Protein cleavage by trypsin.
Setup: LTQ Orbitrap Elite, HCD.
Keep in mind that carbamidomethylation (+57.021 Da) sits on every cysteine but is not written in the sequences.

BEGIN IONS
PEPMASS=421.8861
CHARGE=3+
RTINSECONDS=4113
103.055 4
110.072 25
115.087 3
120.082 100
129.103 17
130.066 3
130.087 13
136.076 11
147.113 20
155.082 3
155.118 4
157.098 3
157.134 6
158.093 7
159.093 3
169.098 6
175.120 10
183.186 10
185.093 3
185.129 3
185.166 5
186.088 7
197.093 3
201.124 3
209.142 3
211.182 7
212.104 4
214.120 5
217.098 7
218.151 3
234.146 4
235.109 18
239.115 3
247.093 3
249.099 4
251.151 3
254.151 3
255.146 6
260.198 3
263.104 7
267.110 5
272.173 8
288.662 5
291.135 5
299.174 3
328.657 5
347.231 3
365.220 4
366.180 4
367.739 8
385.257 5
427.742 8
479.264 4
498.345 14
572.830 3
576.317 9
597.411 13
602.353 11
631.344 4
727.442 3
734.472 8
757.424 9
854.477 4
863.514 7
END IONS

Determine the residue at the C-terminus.
K, that is, lysine.

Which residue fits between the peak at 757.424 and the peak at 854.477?
The gap equals 97.053 and corresponds to proline (P), which has a residue mass of 97.053.

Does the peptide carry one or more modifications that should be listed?
No reportable modification.

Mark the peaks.
110.072 Imm-H; 120.082 Imm-F; 129.103 y1-H2O; 130.087 y1-NH3; 147.113 y1; 157.098 int. PS-CO; 185.093 int. PS; 235.109 a2; 239.115 int. TH; 260.198 y2; 263.104 b2; 427.742 y8++; 757.424 y7; 854.477 y8

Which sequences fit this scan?
- FDFPSATHTIK | 99%

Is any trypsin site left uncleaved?
Zero missed sites.

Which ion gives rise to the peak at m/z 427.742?
At m/z 427.742: y8++, corresponding to the last 8 residues (PSATHTIK), charge 2+.